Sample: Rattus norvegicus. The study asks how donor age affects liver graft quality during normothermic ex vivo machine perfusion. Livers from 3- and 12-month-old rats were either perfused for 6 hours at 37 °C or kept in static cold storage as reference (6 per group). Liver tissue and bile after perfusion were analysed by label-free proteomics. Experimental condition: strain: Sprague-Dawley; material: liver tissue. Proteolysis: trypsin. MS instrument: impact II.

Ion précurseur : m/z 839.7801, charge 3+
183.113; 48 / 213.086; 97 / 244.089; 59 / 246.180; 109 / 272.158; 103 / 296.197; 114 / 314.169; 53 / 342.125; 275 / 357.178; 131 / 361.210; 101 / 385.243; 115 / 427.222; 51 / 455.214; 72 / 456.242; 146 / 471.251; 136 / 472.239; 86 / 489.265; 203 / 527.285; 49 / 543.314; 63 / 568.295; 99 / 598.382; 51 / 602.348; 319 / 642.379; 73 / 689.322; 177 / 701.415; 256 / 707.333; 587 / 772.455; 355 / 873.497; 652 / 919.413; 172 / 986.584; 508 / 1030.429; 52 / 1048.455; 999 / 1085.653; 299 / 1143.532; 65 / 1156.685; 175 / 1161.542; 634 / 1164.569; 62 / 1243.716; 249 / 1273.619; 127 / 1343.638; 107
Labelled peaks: 246.180 y2 +VK | 361.210 y3 +D | 489.265 y4 +Q | 602.348 y5 +L | 701.415 y6 +V | 772.455 y7 +A | 873.497 y8 +T | 986.584 y9 +L | 1085.653 y10 +V | 1156.685 y11 +A | 1243.716 y12 +S | 707.333 b7 | 919.413 b9 +PD | 1048.455 b10 +E | 1161.542 b11 +L | 471.251 y4-H2O | 472.239 y4-NH3 | 689.322 b7-H2O | 1143.532 b11-H2O | 1343.638 b13-H2O | 213.086 internal PD | 272.158 internal LSA | 357.178 internal LQD | 385.243 internal LLSA | 455.214 internal PDEL | 456.242 internal VLQD | 568.295 internal PDELL
Leading candidate: GGFKDTTPDELLSAVLTAVLQDVK
Assignment confidence: confident, 99%
PTMs: none
Chemical formula: C112H185N27O38
Monoisotopic mass: 2516.3374 Da
Precursor mass error: -7.5 ppm
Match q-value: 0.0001